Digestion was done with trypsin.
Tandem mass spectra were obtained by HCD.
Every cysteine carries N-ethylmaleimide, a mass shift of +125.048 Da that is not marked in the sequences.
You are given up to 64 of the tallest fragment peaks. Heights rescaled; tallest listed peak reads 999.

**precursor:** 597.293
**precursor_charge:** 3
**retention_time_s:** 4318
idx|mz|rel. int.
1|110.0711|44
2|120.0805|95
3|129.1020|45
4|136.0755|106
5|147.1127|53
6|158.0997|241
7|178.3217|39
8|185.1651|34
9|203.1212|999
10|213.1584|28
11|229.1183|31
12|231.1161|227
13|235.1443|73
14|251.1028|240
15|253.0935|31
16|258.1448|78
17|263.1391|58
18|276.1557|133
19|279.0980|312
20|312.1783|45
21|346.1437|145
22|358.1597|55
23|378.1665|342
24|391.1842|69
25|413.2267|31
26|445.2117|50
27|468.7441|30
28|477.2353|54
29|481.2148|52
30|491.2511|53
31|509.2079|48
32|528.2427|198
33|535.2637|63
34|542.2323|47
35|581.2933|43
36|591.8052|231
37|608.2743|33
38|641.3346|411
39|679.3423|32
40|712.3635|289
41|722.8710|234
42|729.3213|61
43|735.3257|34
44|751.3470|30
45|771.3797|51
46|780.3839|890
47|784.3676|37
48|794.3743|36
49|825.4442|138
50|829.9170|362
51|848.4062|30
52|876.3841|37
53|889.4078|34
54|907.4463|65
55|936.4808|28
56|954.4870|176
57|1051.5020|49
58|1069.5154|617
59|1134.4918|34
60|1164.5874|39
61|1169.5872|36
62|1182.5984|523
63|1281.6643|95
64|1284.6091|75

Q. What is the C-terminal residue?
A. The residue is lysine (K).

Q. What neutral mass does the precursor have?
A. 1788.857 Da. Working: subtract the proton mass 1.00728 from the m/z, then multiply by 3.

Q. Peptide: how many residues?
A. A total of 15 residues.

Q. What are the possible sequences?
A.
- MVDYVIDELALHDEK	99%

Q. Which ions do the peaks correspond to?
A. 110.0711 -> imm. H, 129.1020 -> y1-H2O, 136.0755 -> imm. Y, 147.1127 -> y1, 185.1651 -> int VI-CO, 203.1212 -> a2, 213.1584 -> int VI, 229.1183 -> int ID, 231.1161 -> b2, 235.1443 -> int YV-CO, 251.1028 -> int DY-CO, 253.0935 -> int HD, 258.1448 -> y2-H2O, 263.1391 -> int YV, 276.1557 -> y2, 279.0980 -> int DY, 346.1437 -> b3, 358.1597 -> int IDE, 378.1665 -> int VDY, 391.1842 -> y3, 413.2267 -> y7 2+, 468.7441 -> y8-H2O 2+, 477.2353 -> int VDYV, 481.2148 -> a4, 491.2511 -> int DYVI, 509.2079 -> b4, 528.2427 -> y4, 535.2637 -> y9 2+, 591.8052 -> y10 2+, 608.2743 -> b5, 712.3635 -> y6, 722.8710 -> y12 2+, 771.3797 -> y13-H2O 2+, 780.3839 -> y13 2+, 825.4442 -> y7, 829.9170 -> y14 2+, 936.4808 -> y8-H2O, 954.4870 -> y8, 1051.5020 -> y9-H2O, 1069.5154 -> y9, 1164.5874 -> y10-H2O, 1182.5984 -> y10, 1281.6643 -> y11

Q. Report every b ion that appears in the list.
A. b2, b3, b4 and b5.